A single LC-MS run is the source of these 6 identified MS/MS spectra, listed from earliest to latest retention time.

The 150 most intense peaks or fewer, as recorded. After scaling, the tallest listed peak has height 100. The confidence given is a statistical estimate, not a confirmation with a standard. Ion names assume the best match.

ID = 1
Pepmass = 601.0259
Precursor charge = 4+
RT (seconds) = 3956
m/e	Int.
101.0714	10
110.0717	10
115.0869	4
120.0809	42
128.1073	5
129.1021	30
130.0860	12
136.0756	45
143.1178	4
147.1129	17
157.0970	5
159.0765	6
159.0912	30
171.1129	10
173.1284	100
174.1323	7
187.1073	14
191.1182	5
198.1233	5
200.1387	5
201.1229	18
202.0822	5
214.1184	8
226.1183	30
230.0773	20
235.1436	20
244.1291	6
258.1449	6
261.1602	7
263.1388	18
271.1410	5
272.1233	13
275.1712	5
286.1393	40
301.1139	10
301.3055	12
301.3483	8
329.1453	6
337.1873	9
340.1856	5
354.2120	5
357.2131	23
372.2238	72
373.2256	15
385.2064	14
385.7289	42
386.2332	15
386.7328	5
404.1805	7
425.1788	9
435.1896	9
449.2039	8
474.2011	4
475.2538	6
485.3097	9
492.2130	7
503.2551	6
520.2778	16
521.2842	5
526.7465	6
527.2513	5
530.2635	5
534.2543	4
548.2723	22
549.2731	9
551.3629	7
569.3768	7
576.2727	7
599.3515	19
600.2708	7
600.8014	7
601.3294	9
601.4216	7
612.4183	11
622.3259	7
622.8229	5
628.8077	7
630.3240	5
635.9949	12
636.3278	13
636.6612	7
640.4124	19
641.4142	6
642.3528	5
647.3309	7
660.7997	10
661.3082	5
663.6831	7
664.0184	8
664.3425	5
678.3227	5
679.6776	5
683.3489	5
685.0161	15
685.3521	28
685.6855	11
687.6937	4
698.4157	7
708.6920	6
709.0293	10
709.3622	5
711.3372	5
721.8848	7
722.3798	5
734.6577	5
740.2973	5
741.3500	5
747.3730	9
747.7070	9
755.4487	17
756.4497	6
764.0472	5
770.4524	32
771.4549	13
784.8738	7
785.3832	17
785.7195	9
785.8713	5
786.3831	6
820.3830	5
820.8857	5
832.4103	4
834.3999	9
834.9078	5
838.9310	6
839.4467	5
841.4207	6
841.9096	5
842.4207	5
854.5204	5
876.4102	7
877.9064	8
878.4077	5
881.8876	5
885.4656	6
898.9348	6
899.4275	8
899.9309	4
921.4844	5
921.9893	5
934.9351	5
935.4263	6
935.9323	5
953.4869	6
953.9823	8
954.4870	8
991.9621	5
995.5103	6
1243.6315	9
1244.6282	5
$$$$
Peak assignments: 110.07 [imm. H]; 120.08 [imm. F]; 129.10 [y1-H2O]; 130.09 [y1-NH3]; 147.11 [y1]; 159.09 [imm. W]; 173.13 [a2]; 174.13 [a2 M+1]; 201.12 [b2]; 258.14 [y2-H2O]; 385.73 [y7++]; 386.23 [y7++ M+1]; 386.73 [y7++ M+2]; 425.18 [ETGH internal]; 474.20 [WETG internal]; 622.33 [y11++]; 622.82 [y11++ M+1]; 678.32 [y12-NH3++]; 770.45 [y7]; 771.45 [y7 M+1]; 834.40 [y15++]; 834.91 [y15++ M+1]; 885.47 [y8]; 898.93 [y16++]; 991.96 [y17++]; 1243.63 [y11]; 1244.63 [y11 M+1]
Candidate: TVCDWETGHEPFNDPALRGEK (90%)
Chemical formula: C104H153N29O35S
From protein: Cytoplasmic FMR1-interacting protein 1 (Cyfip1, Q7TMB8)
Organism: Mus musculus
Precursor neutral mass: 2400.074 Da
Order not shown by the fragments: T1-V2, C3-D4, T7-E10, P11-N13, P15-E20
Probably co-isolated: LGDVYVNDAFGTAHRAHSSM(ox)VGVNLPQK/5 at m/z 600.70, with 171.11 [b2]; 275.17 [y2]; 286.14 [b3]; 372.22 [y3]; 385.21 [b4]; 485.31 [y4]; 548.27 [b5]; 599.35 [y5]; 698.42 [y6]; 876.41 [b8]

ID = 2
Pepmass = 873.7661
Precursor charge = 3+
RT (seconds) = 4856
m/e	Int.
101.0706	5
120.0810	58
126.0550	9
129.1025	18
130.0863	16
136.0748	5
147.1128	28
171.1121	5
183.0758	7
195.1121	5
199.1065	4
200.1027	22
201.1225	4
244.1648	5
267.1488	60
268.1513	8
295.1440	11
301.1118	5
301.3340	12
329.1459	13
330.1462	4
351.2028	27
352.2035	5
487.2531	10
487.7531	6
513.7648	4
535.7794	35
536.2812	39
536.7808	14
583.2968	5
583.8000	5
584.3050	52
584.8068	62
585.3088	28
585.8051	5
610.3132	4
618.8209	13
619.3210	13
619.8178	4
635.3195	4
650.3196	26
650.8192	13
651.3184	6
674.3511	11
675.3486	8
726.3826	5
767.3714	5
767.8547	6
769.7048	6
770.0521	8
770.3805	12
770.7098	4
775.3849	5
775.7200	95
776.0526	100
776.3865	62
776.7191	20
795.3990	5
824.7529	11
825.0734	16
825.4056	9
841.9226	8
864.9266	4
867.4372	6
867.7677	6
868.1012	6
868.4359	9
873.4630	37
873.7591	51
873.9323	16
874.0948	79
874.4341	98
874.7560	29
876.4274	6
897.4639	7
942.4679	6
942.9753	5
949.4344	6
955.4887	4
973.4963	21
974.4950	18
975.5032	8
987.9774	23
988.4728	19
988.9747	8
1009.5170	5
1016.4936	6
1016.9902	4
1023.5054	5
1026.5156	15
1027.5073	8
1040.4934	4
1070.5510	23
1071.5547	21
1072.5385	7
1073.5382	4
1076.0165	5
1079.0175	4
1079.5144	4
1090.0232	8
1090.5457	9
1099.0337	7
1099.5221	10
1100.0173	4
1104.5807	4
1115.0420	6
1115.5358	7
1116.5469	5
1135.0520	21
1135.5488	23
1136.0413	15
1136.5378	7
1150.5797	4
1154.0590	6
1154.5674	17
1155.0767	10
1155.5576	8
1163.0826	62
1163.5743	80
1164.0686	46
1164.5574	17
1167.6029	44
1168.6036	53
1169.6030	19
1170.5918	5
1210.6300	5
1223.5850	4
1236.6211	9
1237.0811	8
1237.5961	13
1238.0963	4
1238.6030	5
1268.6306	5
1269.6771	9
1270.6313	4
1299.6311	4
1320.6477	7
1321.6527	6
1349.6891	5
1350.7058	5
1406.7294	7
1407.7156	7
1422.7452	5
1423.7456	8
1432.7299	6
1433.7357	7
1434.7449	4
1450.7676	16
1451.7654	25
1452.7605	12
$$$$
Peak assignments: 120.08 [imm. F]; 129.10 [y1-H2O]; 130.09 [y1-NH3]; 136.07 [imm. Y]; 147.11 [y1]; 267.15 [a2]; 268.15 [a2 M+1]; 295.14 [b2]; 301.11 [NGE internal]; 351.20 [y3]; 352.20 [y3 M+1]; 650.32 [y11++]; 650.82 [y11++ M+1]; 651.32 [y11++ M+2]; 775.72 [y21+++]; 776.05 [y21+++ M+1]; 776.39 [y21+++ M+2]; 776.72 [y21+++ M+3]; 942.47 [y16++]; 942.98 [y16++ M+1]; 1026.52 [y18-H2O++]; 1079.02 [y19++]; 1079.51 [y19++ M+1]; 1135.05 [b20++]; 1135.55 [b20++ M+1]; 1136.04 [b20++ M+2]; 1136.54 [b20++ M+3]; 1154.06 [y21-H2O++]; 1154.57 [b21-H2O++]; 1155.08 [b21-H2O++ M+1]; 1163.08 [y21++]; 1163.57 [y21++ M+1]; 1164.07 [y21++ M+2]; 1236.62 [y22++]; 1237.08 [b22++]; 1299.63 [y11]; 1320.65 [b12]; 1321.65 [b12 M+1]
Candidate: FFPASADRTVIDYNGERTLDGFK (90%)
Chemical formula: C118H175N31O37
From protein: Protein disulfide-isomerase (P4hb, P09103)
Organism: Mus musculus
Precursor neutral mass: 2618.276 Da
Order not shown by the fragments: P3-A4, S5-D7, R8-D12, Y13-D20, G21-F22

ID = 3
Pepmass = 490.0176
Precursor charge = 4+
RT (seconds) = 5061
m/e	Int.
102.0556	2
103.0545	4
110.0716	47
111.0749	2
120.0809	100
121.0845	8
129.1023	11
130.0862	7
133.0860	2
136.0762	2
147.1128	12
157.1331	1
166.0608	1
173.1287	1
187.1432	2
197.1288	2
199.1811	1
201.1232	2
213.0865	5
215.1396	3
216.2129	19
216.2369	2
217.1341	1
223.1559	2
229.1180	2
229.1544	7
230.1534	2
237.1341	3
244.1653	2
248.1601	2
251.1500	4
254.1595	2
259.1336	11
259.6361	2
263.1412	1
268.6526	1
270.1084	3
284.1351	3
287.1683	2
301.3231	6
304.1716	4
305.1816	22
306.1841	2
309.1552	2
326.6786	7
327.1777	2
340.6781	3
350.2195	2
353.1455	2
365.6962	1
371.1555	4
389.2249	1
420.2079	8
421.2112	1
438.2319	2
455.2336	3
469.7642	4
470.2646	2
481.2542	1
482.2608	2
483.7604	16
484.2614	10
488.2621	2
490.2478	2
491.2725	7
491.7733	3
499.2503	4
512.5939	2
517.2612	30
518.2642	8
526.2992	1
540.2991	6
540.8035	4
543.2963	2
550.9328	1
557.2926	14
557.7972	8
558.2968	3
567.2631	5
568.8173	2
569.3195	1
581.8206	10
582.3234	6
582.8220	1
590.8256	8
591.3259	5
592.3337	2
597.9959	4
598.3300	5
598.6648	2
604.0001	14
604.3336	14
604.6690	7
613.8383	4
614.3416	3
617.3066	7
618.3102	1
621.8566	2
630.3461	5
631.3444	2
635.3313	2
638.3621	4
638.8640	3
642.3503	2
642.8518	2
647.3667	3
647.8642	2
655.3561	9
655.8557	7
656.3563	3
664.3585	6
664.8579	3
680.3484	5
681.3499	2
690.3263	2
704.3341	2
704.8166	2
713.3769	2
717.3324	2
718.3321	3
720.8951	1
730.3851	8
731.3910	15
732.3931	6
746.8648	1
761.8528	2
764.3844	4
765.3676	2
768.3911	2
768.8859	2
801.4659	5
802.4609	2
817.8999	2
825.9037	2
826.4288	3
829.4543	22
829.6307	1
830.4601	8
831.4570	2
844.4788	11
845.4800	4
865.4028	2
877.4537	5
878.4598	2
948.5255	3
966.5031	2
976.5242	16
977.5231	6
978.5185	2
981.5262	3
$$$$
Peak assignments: 102.06 [imm. E]; 110.07 [imm. H]; 111.07 [imm. H M+1]; 120.08 [imm. F]; 121.08 [imm. F M+1]; 129.10 [y1-H2O]; 130.09 [y1-NH3]; 136.08 [imm. Y]; 147.11 [y1]; 187.14 [LT-CO internal]; 197.13 [LT-H2O internal]; 213.09 [PD internal]; 215.14 [LT internal]; 217.13 [a2]; 223.16 [HL-CO internal]; 230.15 [y2-H2O]; 237.13 [VH internal]; 248.16 [y2]; 251.15 [HL internal]; 254.16 [PR internal]; 259.13 [y5++]; 259.64 [y5++ M+1]; 270.11 [PDG internal]; 287.17 [y3-H2O]; 305.18 [y3]; 306.18 [y3 M+1]; 350.22 [IVH internal]; 371.16 [PDGT internal]; 420.21 [y4]; 421.21 [y4 M+1]; 482.26 [y9-H2O++]; 488.26 [PRYA internal]; 499.25 [y5-H2O]; 517.26 [y5]; 518.26 [y5 M+1]; 557.29 [b9++]; 557.80 [b9++ M+1]; 558.30 [b9++ M+2]; 604.00 [y16+++]; 604.33 [y16+++ M+1]; 604.67 [y16+++ M+2]; 613.84 [b10++]; 614.34 [b10++ M+1]; 617.31 [PRYAE internal]; 618.31 [PRYAE internal M+1]; 630.35 [y6]; 631.34 [y6 M+1]; 635.33 [b5]; 655.36 [b11-H2O++]; 655.86 [b11-H2O++ M+1]; 656.36 [b11-H2O++ M+2]; 664.36 [b11++]; 664.86 [b11++ M+1]; 713.38 [y7-H2O]; 720.90 [b12++]; 730.39 [PRYAEI internal]; 731.39 [y7]; 732.39 [y7 M+1]; 844.48 [y8]; 845.48 [y8 M+1]; 877.45 [b7]; 878.46 [b7 M+1]; 948.53 [a8]; 976.52 [b8]; 977.52 [b8 M+1]; 978.52 [b8 M+2]; 981.53 [y9]
Candidate: FPRYAEIVHLTLPDGTK (99%)
Chemical formula: C91H141N23O25
From protein: V-type proton ATPase subunit B, brain isoform (Atp6v1b2, P62814)
Organism: Mus musculus
Precursor neutral mass: 1956.041 Da
Order not shown by the fragments: P2-A5, E6-I7

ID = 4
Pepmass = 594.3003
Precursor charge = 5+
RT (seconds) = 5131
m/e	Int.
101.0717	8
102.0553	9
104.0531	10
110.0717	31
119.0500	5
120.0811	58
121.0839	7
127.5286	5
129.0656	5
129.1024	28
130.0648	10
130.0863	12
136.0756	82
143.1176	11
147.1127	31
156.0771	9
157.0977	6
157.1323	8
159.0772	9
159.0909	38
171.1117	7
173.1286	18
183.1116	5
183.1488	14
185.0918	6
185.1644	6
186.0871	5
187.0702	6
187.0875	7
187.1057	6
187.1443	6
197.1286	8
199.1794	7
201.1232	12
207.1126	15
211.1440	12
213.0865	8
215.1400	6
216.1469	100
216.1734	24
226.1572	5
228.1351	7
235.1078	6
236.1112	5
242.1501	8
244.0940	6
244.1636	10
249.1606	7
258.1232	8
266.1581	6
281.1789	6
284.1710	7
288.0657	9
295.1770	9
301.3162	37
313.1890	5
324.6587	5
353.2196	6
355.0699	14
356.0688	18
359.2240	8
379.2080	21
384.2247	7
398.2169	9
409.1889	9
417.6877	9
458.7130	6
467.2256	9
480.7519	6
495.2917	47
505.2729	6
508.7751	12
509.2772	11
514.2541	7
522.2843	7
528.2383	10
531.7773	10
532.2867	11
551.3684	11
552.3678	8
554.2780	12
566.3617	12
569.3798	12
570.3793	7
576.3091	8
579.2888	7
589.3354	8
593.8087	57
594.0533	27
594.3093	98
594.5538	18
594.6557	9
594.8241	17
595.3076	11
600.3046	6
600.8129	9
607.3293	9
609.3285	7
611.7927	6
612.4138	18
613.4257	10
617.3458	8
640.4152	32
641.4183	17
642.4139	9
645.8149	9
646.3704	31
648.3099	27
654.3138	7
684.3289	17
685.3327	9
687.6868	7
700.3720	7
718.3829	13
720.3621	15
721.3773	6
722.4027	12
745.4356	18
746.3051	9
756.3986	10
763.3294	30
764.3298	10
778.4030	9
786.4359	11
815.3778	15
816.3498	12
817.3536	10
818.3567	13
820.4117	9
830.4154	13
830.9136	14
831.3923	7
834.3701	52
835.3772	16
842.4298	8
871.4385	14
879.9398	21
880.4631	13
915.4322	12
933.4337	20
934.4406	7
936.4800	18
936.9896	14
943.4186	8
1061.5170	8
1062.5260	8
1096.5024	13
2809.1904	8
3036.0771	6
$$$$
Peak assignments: 101.07 [imm. Q]; 102.06 [imm. E]; 110.07 [imm. H]; 129.10 [y1-H2O]; 130.09 [y1-NH3]; 136.08 [imm. Y]; 147.11 [y1]; 159.09 [imm. W]; 228.14 [GVA internal]; 242.15 [b2]; 284.17 [y2]; 295.18 [b5++]; 324.66 [y5++]; 379.21 [b3]; 398.22 [y3]; 417.69 [y7++]; 458.71 [y8-NH3++]; 467.23 [y8++]; 589.34 [b5]; 645.81 [y11-H2O++]; 646.37 [b6]; 648.31 [y5]; 745.44 [b7]; 746.31 [y6-NH3]; 763.33 [y6]; 764.33 [y6 M+1]; 816.35 [y7-H2O]; 817.35 [y7-H2O M+1]; 830.42 [b14++]; 830.91 [b14++ M+1]; 834.37 [y7]; 835.38 [y7 M+1]; 871.44 [b15-NH3++]; 879.94 [b15++]; 915.43 [y8-H2O]; 933.43 [y8]; 934.44 [y8 M+1]; 936.48 [b16++]; 936.99 [b16++ M+1]; 1096.50 [y9]
Candidate: LQHPLGVAWDEERQVLYVADSYNHK (99%)
Chemical formula: C134H199N37O40
From protein: NHL repeat-containing protein 2 (Nhlrc2, Q8BZW8)
Organism: Mus musculus
Precursor neutral mass: 2966.465 Da
Order not shown by the fragments: L1-Q2, P4-L5, A8-Q14, S21-Y22

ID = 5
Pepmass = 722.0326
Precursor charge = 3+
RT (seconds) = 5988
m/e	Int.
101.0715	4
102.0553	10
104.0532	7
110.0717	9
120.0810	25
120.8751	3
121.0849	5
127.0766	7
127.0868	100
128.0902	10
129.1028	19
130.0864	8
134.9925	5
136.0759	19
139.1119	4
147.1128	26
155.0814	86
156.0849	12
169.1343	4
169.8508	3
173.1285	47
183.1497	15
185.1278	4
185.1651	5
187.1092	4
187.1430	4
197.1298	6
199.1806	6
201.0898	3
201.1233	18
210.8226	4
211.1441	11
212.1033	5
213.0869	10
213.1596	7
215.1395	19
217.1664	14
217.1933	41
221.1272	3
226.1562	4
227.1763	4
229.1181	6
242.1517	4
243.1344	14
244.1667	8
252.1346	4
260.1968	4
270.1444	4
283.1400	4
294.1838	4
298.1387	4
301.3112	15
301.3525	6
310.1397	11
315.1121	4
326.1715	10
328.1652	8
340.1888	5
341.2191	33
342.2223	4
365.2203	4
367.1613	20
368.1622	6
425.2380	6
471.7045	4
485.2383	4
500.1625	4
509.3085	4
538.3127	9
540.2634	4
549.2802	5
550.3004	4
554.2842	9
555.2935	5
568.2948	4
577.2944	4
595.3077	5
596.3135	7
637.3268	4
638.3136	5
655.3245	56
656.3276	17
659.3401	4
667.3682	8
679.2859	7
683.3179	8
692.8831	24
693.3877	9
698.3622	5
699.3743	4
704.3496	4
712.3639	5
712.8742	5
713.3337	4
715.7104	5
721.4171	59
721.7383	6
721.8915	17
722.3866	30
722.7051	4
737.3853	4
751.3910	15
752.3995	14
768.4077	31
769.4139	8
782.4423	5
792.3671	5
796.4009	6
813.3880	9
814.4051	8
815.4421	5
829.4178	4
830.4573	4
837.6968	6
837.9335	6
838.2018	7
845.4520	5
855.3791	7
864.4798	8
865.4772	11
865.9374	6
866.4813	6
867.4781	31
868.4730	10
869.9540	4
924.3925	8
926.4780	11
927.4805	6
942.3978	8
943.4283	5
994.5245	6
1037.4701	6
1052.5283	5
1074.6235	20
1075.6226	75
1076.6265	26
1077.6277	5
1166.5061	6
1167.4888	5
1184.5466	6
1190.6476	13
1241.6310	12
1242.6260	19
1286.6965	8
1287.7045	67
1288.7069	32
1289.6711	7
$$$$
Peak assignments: 102.06 [imm. E]; 129.10 [y1-H2O]; 130.09 [y1-NH3]; 147.11 [y1]; 215.14 [a2]; 226.16 [y2-H2O]; 243.13 [b2]; 244.17 [y2]; 315.11 [PCN internal]; 326.17 [PID internal]; 328.17 [y6++]; 340.19 [b3]; 341.22 [y3]; 342.22 [y3 M+1]; 425.24 [PIDV internal]; 554.28 [PIDVE internal]; 568.29 [b5]; 655.32 [y6]; 656.33 [y6 M+1]; 667.37 [b6]; 751.39 [y7-NH3]; 752.40 [y7-NH3 M+1]; 768.41 [y7]; 769.41 [y7 M+1]; 796.40 [b7]; 867.48 [y8]; 1184.55 [b11]
Candidate: IEPIDVEEGDSIVLPCNPPK (99%)
Chemical formula: C95H154N22O33S
From protein: Neural cell adhesion molecule L1-like protein (Chl1, P70232)
Organism: Mus musculus
Precursor neutral mass: 2163.076 Da
Order not shown by the fragments: I1-E2, I4-D5, E8-S11, P15-N17

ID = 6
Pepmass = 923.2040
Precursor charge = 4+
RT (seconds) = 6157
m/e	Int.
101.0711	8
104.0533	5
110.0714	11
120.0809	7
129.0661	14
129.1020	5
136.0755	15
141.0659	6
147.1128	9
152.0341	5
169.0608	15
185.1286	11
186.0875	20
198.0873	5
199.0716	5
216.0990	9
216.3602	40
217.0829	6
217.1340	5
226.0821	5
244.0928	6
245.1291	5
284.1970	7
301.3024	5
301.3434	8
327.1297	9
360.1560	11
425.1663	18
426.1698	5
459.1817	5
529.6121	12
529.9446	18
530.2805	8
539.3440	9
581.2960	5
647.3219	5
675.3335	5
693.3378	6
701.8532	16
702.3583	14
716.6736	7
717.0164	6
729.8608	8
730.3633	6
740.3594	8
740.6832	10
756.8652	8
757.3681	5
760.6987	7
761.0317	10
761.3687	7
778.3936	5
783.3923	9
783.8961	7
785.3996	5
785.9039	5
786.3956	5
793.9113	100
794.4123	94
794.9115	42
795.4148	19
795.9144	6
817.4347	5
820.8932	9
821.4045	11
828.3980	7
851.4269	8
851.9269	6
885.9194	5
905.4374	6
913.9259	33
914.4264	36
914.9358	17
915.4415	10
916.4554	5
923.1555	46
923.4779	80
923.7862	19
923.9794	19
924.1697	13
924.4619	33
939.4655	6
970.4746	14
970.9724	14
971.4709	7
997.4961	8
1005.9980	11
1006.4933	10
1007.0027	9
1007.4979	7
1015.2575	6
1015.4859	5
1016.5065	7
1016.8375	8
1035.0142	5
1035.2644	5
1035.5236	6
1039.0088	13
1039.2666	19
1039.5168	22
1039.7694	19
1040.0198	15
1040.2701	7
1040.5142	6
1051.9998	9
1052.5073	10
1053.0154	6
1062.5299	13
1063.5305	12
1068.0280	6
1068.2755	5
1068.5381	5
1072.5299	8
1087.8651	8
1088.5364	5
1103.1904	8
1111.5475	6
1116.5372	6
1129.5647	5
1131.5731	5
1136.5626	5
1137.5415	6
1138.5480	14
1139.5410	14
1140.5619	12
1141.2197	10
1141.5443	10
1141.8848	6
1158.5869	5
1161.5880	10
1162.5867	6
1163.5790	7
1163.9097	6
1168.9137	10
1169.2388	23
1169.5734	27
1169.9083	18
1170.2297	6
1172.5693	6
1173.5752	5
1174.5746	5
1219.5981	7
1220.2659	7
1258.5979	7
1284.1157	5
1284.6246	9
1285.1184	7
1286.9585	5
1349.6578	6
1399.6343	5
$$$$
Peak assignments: 101.07 [imm. Q]; 104.05 [imm. M]; 110.07 [imm. H]; 120.08 [imm. F]; 129.10 [y1-H2O]; 136.08 [imm. Y]; 147.11 [y1]; 169.06 [b2-NH3]; 186.09 [b2]; 226.08 [GEG-H2O internal]; 244.09 [GEG internal]; 360.16 [PFD internal]; 539.34 [y4]; 581.30 [y10++]; 647.32 [y18+++]; 675.33 [y12++]; 756.87 [y13++]; 757.37 [y13++ M+1]; 785.40 [b14-H2O++]; 785.90 [b14-H2O++ M+1]; 817.43 [y6]; 820.89 [y15++]; 913.93 [y17++]; 914.43 [y17++ M+1]; 914.94 [y17++ M+2]; 915.44 [y17++ M+3]; 970.47 [y18++]; 970.97 [y18++ M+1]; 971.47 [y18++ M+2]; 1016.51 [b18-H2O++]; 1052.00 [y19++]; 1052.51 [y19++ M+1]; 1053.02 [y19++ M+2]; 1062.53 [y9]; 1063.53 [y9 M+1]; 1136.56 [y30+++]; 1161.59 [y10]; 1162.59 [y10 M+1]; 1163.58 [y21-H2O++]; 1168.91 [y31+++]; 1169.24 [y31+++ M+1]; 1169.57 [y31+++ M+2]; 1169.91 [y31+++ M+3]; 1172.57 [y21++]; 1349.66 [y12]
Candidate: GQPFDVGPRYTQLQYIGEGAYGMVSSAYDHVRK (90%)
Chemical formula: C165H245N45O50S
From protein: Mitogen-activated protein kinase 3 (Mapk3, Q63844)
Organism: Mus musculus
Precursor neutral mass: 3688.787 Da
Order not shown by the fragments: G1-Q2, F4-Q12, L13-Q14, G17-E18, G19-A20, G22-M23, S25-A27, Y28-D29, H30-R32

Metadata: The biological material was derived from Mus musculus. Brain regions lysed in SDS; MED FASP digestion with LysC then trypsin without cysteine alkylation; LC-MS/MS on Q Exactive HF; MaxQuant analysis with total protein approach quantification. Sample conditions: strain: C57BL/10J; extract: SDS lysate, MED FASP LysC and trypsin digest. The peptides come from proteins digested with trypsin. Setup: Q Exactive HF, HCD.